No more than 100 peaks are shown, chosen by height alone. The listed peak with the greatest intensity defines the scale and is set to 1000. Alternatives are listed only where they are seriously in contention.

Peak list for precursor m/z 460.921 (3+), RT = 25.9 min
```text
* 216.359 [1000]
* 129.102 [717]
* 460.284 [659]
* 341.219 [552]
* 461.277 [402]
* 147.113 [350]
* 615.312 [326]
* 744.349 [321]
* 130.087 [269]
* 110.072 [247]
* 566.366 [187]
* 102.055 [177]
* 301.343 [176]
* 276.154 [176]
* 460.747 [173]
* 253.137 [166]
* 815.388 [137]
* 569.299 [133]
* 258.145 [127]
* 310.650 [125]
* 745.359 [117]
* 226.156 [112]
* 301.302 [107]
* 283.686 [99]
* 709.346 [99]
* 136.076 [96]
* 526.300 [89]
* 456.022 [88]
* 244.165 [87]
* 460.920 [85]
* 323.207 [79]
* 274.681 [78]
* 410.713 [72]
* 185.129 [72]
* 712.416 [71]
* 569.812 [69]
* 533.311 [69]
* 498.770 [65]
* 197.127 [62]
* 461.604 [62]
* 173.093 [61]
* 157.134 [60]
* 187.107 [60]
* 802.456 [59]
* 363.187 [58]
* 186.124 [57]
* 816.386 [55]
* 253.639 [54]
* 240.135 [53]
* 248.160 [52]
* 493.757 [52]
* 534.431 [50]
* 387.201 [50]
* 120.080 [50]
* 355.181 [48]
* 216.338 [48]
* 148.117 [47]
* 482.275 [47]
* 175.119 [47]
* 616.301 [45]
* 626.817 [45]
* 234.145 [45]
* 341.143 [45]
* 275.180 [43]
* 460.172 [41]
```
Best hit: ERTLDEAPKPPK
Certainty: 99%
Formula: C60H101N17O20; Calculated monoisotopic mass: 1379.7409 Da; Bond coverage: 7 of 11; Protein: Misshapen-like kinase 1 (Mink1, Q9JM52); Position in protein: 783-794
Peak labels: 102.055 is a1 | 129.102 is y1-H2O | 130.087 is y1-NH3 | 147.113 is y1 | 148.117 is y1 iso1 | 226.156 is y2-H2O | 244.165 is y2 | 283.686 is y5++ | 323.207 is y3-H2O | 341.219 is y3 | 387.201 is b3 | 460.920 is precursor+++ | 482.275 is b4-H2O | 566.366 is y5 | 569.299 is b10++ | 615.312 is b5 | 744.349 is b6 | 745.359 is b6 iso1 | 815.388 is b7 | 816.386 is b7 iso1

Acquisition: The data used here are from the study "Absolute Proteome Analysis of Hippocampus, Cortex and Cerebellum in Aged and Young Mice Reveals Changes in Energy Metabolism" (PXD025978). The sample was prepared from Mus musculus. Conditions of this sample: strain: C57BL/10J; extract: SDS lysate, MED FASP LysC and trypsin digest. Proteins were subjected to digestion with trypsin. Peptides were fragmented with HCD and the spectra were recorded on Q Exactive HF.